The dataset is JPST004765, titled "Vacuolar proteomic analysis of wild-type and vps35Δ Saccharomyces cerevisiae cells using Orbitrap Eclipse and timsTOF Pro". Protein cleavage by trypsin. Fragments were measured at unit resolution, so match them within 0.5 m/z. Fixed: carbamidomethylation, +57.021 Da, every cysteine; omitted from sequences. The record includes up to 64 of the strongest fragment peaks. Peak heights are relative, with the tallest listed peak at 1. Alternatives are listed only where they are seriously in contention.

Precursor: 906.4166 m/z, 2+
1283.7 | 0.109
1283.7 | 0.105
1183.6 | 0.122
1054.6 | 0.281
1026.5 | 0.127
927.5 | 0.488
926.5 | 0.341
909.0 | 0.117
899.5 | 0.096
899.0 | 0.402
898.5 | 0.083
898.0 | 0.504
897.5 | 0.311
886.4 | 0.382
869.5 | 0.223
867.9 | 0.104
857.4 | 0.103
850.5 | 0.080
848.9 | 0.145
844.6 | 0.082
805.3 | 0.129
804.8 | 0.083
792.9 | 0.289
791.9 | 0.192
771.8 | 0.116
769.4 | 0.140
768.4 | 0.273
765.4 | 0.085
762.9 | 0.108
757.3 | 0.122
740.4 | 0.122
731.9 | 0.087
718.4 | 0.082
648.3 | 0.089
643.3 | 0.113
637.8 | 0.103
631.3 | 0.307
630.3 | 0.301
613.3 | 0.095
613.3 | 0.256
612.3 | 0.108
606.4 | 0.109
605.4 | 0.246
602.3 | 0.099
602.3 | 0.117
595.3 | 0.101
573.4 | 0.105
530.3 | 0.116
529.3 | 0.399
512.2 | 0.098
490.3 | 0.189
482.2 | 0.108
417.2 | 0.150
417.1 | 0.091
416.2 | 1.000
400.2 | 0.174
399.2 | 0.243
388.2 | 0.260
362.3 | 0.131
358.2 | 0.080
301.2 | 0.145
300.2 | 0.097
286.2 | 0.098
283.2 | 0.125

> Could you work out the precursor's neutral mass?
1810.819 Da, from (m/z − 1.00728) × 2.

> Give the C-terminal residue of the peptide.
K = lysine.

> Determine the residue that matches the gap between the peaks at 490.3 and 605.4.
The distance between the peaks is 115.1, which fits the residue mass of aspartate (D), 115.0.

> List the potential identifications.
DNGEITQQGTYDEITK 99%

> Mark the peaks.
388.2: a4; 399.2: b4-NH3; 416.2: b4; 417.1: b4+i; 490.3: y4; 512.2: b5-NH3; 529.3: b5; 530.3: b5+i; 602.3: a6; 605.4: y5; 606.4: y5+i; 612.3: b6-H2O; 613.3: b6-NH3; 630.3: b6; 740.4: b7-H2O; 768.4: y6; 769.4: y6+i; 791.9: y14^2; 848.9: y15^2; 869.5: y7; 886.4: b8; 897.5: prec-H2O^2; 926.5: y8; 1026.5: b10-H2O; 1054.6: y9; 1283.7: y11